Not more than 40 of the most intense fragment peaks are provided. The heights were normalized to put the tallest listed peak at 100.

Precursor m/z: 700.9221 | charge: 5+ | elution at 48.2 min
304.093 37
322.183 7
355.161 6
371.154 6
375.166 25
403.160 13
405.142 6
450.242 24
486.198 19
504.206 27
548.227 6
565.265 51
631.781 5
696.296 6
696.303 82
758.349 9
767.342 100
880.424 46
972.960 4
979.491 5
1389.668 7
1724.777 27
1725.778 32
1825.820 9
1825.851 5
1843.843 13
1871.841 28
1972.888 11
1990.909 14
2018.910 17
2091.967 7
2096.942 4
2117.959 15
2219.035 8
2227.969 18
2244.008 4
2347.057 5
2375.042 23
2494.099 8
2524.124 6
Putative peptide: MGDVTPASDLHHPFHLHGYDFFVIAMDQFR
P(correct): 90%
Chemical formula: C161H226N42O43S2
Calculated monoisotopic mass: 3499.6230 Da
Mass error: -14.0 ppm
Share of listed intensity explained: 65%
Cleavages seen: 12 of 29
Termini: one end was not made by the enzyme
Interpreted peaks: b3 (304.093); y2 (322.183); PASD internal (371.154); y6-H2O(2+) (375.166); b4 (403.160); y3 (450.242); b5-H2O (486.198); b5 (504.206); y4 (565.265); y5 (696.303); y6 (767.342); y7 (880.424); y8 (979.491); b20 (2227.969); a21 (2347.057); b21 (2375.042)

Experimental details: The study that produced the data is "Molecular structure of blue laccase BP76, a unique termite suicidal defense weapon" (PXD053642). The sample was taken from Neocapritermes taracua. Sample details: material: purified blue laccase BP76 protein; extract: LysC and trypsin digest. The protease used was trypsin. Spectrometer: timsTOF SCP.